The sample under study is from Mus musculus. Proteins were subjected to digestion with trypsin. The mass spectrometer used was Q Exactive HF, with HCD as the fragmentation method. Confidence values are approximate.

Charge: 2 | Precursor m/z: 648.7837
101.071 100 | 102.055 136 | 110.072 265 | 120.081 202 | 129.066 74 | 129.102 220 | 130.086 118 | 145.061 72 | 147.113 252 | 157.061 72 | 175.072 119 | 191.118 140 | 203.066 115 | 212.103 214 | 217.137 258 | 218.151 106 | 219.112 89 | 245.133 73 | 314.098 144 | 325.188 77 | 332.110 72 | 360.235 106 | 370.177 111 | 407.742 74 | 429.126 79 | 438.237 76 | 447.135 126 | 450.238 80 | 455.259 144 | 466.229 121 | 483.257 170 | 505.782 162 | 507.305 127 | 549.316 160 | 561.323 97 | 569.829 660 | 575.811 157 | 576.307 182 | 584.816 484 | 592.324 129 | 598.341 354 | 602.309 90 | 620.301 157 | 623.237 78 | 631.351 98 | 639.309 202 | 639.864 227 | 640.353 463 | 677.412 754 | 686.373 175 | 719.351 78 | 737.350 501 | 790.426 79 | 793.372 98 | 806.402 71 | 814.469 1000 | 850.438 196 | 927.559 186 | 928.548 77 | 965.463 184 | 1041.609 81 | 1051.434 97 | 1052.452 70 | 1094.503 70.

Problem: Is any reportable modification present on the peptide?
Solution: Yes: deamidation on N1.

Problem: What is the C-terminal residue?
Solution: Residue: lysine (K).

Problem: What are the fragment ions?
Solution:
ion	m/z
y1 +K	147.11
y2 +A	218.15
y4 +TM	450.24
y7 +SAE	737.35
y8 +L	850.44
y9 +D	965.46
y10 +E	1094.50
b2 +N(deam)S	203.07
b3 +E	332.11
b4 +D	447.14
y1-H2O	129.10
y1-NH3	130.09
b3-H2O	314.10
b4-H2O	429.13
a2	175.07
imm E	102.06

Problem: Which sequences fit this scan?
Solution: N(deam)SEDLSAETMAK
Reliability: high
Other possibilities: n/a

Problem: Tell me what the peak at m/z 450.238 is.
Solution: The peak at m/z 450.238 belongs to y4, i.e. the last 4 residues (TMAK), charge 1+.

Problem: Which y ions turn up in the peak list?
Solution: y1, y2, y4, y7, y8, y9 and y10.

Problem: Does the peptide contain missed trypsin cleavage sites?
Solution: No missed sites.